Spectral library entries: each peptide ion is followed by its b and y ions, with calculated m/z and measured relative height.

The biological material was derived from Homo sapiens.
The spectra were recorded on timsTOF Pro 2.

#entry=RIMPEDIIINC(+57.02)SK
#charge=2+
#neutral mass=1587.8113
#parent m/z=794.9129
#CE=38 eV
m/z	INTENSITY	label
508.2184	100	y_4
968.5234	68	b_8
621.3025	65	y_5
847.4706	65	y_7
855.4393	62	b_7
394.1755	53	y_3
1355.6810	49	b_11
742.3552	35	b_6
627.3283	19	b_5

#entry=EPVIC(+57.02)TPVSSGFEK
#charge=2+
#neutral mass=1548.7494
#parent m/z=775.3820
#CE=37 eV
m/z	INTENSITY	label
850.4305	100	y_8
700.3334	95	b_6
1111.5088	91	y_10
654.3093	73	y_6
439.2551	69	b_4
567.2773	64	y_5
753.3777	59	y_7
276.1554	56	y_2
599.2858	50	b_5
326.1711	45	b_3
951.4782	25	y_9
1224.5929	8	y_11

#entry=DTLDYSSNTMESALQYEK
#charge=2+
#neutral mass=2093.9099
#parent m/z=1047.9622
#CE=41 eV
m/z	INTENSITY	label
330.1660	100	b_3
608.2562	100	b_5
445.1929	76	b_4
695.2883	70	b_6
1400.6362	66	y_12
439.2187	60	y_3
751.3985	60	y_6
838.4305	48	y_7
967.4731	47	y_8
1257.4940	47	b_11
1098.5135	44	y_9
1415.5631	42	b_13
1199.5613	40	y_10
680.3614	38	y_5
782.3203	35	b_7
1656.7058	32	b_15
567.2773	25	y_4
997.4109	25	b_9
1313.6042	13	y_11
1487.6682	10	y_13

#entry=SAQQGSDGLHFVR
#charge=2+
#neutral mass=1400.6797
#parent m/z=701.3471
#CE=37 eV
m/z	INTENSITY	label
274.1874	100	y_2
843.4471	79	y_7
421.2558	71	y_3
728.4202	66	y_6
930.4792	65	y_8
671.3987	57	y_5
1243.6178	56	y_11
287.1350	50	b_3
674.2740	37	b_7
558.3147	35	y_4
1115.5592	31	y_10
1227.5753	24	b_12
981.4385	12	b_10
987.5007	12	y_9

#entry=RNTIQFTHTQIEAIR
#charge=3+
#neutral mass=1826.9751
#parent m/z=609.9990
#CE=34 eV
m/z	INTENSITY	label
735.3784	100	b_12(2+)
770.8970	74	b_13(2+)
550.2858	71	b_9(2+)
372.1990	56	b_3
601.3668	53	y_5
613.3416	49	b_5
779.4229	46	y_13(2+)
967.5320	41	y_8
614.3151	38	b_10(2+)
729.4254	37	y_6
484.2696	34	y_8(2+)
760.4100	28	b_6
830.4730	26	y_7
485.2831	23	b_4
861.4577	23	b_7
431.2325	13	b_7(2+)

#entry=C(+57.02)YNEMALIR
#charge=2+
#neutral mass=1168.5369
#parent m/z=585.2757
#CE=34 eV
m/z	INTENSITY	label
846.4502	100	y_7
472.3242	44	y_4
732.4073	44	y_6
603.3647	41	y_5
567.1868	40	b_4
288.2030	28	y_2
324.1013	21	b_2
1009.5135	9	y_8

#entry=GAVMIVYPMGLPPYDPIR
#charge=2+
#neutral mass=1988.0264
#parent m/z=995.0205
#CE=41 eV
m/z	INTENSITY	label
359.1747	100	b_4
857.4516	65	y_7
500.2827	54	y_4
760.3988	54	y_6
385.2558	53	y_3
472.2588	51	b_5
734.3906	50	b_7
1027.5571	42	y_9
1158.5975	40	y_10
571.3272	34	b_6
1517.7821	33	y_13
962.4838	29	b_9
1019.5052	26	b_10
970.5356	25	y_8
1255.6504	22	y_11
1132.5894	18	b_11
831.4433	8	b_8
1418.7137	8	y_12

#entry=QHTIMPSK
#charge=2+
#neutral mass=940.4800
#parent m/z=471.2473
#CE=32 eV
m/z	INTENSITY	label
480.2565	100	b_4
266.1248	99	b_2
331.1976	86	y_3
676.3698	77	y_6
234.1448	71	y_2
611.2970	65	b_5
813.4287	63	y_7
462.2381	26	y_4